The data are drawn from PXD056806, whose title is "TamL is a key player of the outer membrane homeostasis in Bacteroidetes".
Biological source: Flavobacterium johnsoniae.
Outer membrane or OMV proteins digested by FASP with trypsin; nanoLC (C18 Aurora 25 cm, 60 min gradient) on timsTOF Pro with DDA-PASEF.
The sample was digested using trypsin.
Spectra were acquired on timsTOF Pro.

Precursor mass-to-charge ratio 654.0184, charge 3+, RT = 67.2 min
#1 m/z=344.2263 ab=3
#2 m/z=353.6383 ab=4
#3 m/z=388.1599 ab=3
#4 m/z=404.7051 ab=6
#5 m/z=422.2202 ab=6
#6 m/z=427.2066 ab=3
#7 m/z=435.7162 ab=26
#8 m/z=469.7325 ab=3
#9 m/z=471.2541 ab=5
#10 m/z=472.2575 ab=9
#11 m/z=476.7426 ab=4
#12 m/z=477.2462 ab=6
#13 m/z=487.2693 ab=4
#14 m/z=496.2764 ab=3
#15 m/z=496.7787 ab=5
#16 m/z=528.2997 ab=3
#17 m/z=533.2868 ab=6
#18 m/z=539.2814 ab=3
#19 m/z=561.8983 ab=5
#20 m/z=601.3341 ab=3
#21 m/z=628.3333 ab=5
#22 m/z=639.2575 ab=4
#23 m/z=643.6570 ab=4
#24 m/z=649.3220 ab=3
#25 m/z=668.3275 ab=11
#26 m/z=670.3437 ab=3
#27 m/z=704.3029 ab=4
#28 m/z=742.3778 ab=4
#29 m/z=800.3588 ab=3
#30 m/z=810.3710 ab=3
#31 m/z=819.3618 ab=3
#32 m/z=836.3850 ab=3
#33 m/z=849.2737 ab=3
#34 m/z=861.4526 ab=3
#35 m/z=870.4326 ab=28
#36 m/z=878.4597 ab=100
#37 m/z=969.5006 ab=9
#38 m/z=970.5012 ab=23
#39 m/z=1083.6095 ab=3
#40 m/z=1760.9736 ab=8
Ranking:
- AEGEKINQVLPLEGFSTK - 90%
Chemical formula: C87H142N22O29
Calculated mass: 1959.0313 Da
Precursor mass error: +1.1 ppm
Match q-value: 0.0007
Order not shown by the fragments: A1-I6, P11-L12, G14-K18
Explained peaks: b8-NH3^2+ 427.2066; b8^2+ 435.7162; b9-NH3^2+ 476.7426; y9-H2O^2+ 487.2693; y9^2+ 496.2764; b10-NH3^2+ 533.2868; y5 539.2814; y11-NH3^2+ 601.3341; b6 628.3333; y6 668.3275; b7 742.3778; b8 870.4326; y8 878.4597; b9 969.5006